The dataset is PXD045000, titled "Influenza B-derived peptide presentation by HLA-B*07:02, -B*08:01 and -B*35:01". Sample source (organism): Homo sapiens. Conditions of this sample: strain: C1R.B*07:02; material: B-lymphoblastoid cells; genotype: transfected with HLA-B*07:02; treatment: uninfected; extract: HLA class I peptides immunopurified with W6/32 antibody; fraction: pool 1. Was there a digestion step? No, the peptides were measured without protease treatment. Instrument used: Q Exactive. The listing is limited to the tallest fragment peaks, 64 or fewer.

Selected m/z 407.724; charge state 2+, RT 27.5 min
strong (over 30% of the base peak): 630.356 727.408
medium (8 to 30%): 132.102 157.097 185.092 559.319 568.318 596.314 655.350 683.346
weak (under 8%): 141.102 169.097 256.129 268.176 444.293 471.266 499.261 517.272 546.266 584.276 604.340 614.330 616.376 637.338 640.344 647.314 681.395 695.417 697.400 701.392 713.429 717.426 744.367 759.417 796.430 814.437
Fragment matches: y1 132.102, y4 444.293, y5 559.319, y6 630.356, y7 727.408, b2 185.092, b3 256.129, b6 584.276, b7 683.346, a2 157.097, a7 655.350, precursor 814.437, internal PA-CO 141.102, internal PA 169.097, internal PADRGV 596.314
What it could be:
#1 SPADRGVL (confidence 99%)
Mods: none
Molecular formula: C34H59N11O12
Calculated monoisotopic mass: 813.4345 Da
Intensity explained: 85%
Cleavages seen: 6 of 7
Organism: Homo sapiens
Measured neutral mass: 813.433 Da